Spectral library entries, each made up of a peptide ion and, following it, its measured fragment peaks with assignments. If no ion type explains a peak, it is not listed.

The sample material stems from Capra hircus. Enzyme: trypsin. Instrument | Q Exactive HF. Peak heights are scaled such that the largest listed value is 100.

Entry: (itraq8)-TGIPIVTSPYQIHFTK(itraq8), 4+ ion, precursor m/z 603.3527
101.071	6	Q immonium
110.071	69	H immonium
136.076	8	Y immonium
183.149	54	int IP-CO
211.144	29	int IP
233.129	13	int PY-CO
251.151	6	int IH
261.124	13	int PY
285.135	7	int HF
305.209	8	whole tag
389.182	31	int PYQ
406.257	9	b1
445.268	16	b2-H2O
451.315	26	y1
463.278	81	b2
476.214	6	int SPYQ
548.367	34	a3
552.363	25	y2
576.362	100	b3
669.379	11	y8²⁺
699.431	28	y3
786.506	17	b5
836.489	31	y4
949.575	8	y5
Conf.: 0.99

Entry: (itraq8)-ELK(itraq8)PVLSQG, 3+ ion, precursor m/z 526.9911
101.071	14	Q immonium
169.134	39	int PV-CO
186.087	17	y2-H2O
187.071	19	y2-NH3
197.128	24	int PV
204.098	9	y2
216.098	15	int SQ
274.103	11	y3-NH3
305.208	18	whole tag
406.257	6	a1
434.251	52	b1
481.313	7	b3-H2O²⁺
490.319	100	b3²⁺
519.339	6	a2
538.847	6	b4²⁺
547.335	20	b2
564.361	11	y8-H2O²⁺
588.381	12	b5²⁺
Conf.: 0.99

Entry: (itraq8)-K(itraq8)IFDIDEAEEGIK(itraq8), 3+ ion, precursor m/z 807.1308
102.055	10	E immonium
305.210	26	whole tag
316.114	10	int DEA
369.256	72	b1²⁺
425.799	30	b2²⁺
451.313	55	y1
499.333	18	b3²⁺
556.846	100	b4²⁺
613.386	12	b5²⁺
621.417	17	y3
670.901	54	b6²⁺
732.453	8	y4-H2O
735.421	31	b7²⁺
737.504	18	b1
750.469	10	y4
770.943	13	b8²⁺
835.456	11	b9²⁺
1112.679	11	b4
Conf.: 0.99

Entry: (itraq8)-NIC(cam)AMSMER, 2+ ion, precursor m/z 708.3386
104.053	26	M immonium
112.087	18	R-NH3 immonium
133.043	15	C(cam) immonium
158.093	15	y1-NH3
175.119	100	y1
219.080	13	int MS
232.076	17	int C(cam)A
287.136	15	y2-NH3
304.164	11	y2
418.175	12	y3-NH3
419.252	83	b1
450.146	9	int C(cam)AMS
522.233	16	y4
532.336	20	b2
653.275	14	y5
692.364	20	b3
724.313	29	y6
763.402	21	b4
884.340	53	y7
963.476	11	b6-H2O
997.430	32	y8
Conf.: 0.99